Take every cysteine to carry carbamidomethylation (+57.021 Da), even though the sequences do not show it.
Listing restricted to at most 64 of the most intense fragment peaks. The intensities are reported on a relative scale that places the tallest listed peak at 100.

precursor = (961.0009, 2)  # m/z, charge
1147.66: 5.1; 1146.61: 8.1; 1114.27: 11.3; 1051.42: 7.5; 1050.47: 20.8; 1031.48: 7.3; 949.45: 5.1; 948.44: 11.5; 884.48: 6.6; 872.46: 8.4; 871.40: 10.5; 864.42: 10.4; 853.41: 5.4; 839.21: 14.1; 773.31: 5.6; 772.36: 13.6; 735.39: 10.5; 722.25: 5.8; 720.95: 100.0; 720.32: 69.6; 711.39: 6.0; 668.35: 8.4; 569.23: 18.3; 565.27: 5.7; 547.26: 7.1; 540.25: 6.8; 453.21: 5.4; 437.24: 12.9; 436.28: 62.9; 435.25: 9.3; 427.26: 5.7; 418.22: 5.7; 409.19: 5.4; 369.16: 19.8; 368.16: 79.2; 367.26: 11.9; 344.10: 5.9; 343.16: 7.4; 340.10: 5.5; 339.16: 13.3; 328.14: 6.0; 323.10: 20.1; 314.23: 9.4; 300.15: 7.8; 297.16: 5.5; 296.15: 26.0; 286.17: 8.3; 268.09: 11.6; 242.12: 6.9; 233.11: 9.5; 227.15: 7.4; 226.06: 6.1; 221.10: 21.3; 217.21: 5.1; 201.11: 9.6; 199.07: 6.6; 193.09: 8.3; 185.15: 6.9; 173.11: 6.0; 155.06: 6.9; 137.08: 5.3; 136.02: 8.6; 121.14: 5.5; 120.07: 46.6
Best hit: LSIIDETVWEGIEPPSK(+8)
ID confidence: 90%
Modified residues: a heavy SILAC label on K17 | Chemical formula: C81[13C]6H137N17[15N]2O29 | Mass error: -5.2 ppm | Explained intensity: 31% | Backbone bonds with an ion: 12 of 16 | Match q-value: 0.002 | Neutral mass: 1919.987 Da
Fragment annotation: {"y1": 155.06, "a2": 173.11, "b2": 201.11, "y2": 242.12, "a3": 286.17, "b3-H2O": 296.15, "b3": 314.23, "y3": 339.16, "b4-H2O": 409.19, "y4-H2O": 418.22, "b4": 427.26, "y4": 436.28, "y4 M+1": 437.24, "y5-H2O": 547.26, "y5": 565.27, "y7": 735.39, "b7": 772.36, "b7 M+1": 773.31, "b8-H2O": 853.41, "y8": 864.42, "b8": 871.40, "y9": 1050.47, "y9 M+1": 1051.42}

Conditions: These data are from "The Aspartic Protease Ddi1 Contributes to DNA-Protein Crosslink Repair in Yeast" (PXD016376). Biological source: Saccharomyces cerevisiae. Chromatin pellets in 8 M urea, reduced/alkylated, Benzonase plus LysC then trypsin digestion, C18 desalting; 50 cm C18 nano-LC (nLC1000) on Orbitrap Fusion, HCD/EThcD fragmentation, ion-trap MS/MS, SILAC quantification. Digested with trypsin. MS/MS on Orbitrap Fusion, fragmentation by HCD. MS2 resolution: low (0.5 m/z tolerance).